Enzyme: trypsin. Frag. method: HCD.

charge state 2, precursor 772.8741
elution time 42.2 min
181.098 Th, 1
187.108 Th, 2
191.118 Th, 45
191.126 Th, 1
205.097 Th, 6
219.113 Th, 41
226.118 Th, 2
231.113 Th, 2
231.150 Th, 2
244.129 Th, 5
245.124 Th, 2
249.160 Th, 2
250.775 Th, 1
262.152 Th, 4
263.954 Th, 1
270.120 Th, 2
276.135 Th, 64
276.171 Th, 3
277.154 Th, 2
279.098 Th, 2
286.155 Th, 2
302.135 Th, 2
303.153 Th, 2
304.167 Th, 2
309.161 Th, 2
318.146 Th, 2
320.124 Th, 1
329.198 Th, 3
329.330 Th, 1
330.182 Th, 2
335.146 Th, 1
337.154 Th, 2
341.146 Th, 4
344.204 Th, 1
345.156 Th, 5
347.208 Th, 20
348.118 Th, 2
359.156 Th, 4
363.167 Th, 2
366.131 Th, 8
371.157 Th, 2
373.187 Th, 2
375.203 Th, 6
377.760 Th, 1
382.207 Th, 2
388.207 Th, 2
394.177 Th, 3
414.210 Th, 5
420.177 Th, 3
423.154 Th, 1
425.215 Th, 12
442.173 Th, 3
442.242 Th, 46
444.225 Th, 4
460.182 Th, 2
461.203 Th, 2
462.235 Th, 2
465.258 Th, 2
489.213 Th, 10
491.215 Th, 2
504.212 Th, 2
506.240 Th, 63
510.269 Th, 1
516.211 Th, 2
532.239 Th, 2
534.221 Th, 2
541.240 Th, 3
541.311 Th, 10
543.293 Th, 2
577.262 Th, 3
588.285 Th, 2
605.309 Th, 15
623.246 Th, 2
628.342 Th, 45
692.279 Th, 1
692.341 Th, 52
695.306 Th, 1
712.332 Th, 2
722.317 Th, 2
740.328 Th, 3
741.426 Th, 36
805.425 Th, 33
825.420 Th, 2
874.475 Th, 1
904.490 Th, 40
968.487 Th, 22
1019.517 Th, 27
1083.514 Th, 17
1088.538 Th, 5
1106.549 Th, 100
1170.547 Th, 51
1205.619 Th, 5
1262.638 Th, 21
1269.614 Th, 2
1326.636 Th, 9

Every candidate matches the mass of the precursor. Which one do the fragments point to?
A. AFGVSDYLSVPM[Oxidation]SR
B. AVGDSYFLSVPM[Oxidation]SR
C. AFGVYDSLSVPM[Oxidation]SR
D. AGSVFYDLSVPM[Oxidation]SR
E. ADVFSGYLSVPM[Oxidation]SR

Which one? A, AFGVSDYLSVPM[Oxidation]SR.

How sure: almost certain
Explained peaks:
m/z 262.152: y2 +SR
m/z 506.240: y4 +PM[Oxidation]
m/z 605.309: y5 +V
m/z 692.341: y6 +S
m/z 805.425: y7 +L
m/z 968.487: y8 +Y
m/z 1083.514: y9 +D
m/z 1170.547: y10 +S
m/z 1269.614: y11 +V
m/z 1326.636: y12 +G
m/z 219.113: b2 +AF
m/z 276.135: b3 +G
m/z 375.203: b4 +V
m/z 462.235: b5 +S
m/z 577.262: b6 +D
m/z 740.328: b7 +Y
m/z 245.124: y2-NH3
m/z 442.242: y4-CH4SO
m/z 489.213: y4-NH3
m/z 541.311: y5-CH4SO
m/z 588.285: y5-NH3
m/z 628.342: y6-CH4SO
m/z 741.426: y7-CH4SO
m/z 904.490: y8-CH4SO
m/z 1019.517: y9-CH4SO
m/z 1106.549: y10-CH4SO
m/z 1205.619: y11-CH4SO
m/z 1262.638: y12-CH4SO
m/z 444.225: b5-H2O
m/z 722.317: b7-H2O
m/z 191.118: a2
m/z 347.208: a4
m/z 712.332: a7
m/z 187.108: internal VS
m/z 205.097: internal FG
m/z 226.118: internal GVS-H2O
m/z 244.129: internal GVS
m/z 249.160: internal YL-CO
m/z 277.154: internal YL
m/z 279.098: internal DY
m/z 302.135: internal VSD
m/z 304.167: internal FGV
m/z 348.118: internal SDY-H2O
m/z 359.156: internal GVSD
m/z 366.131: internal SDY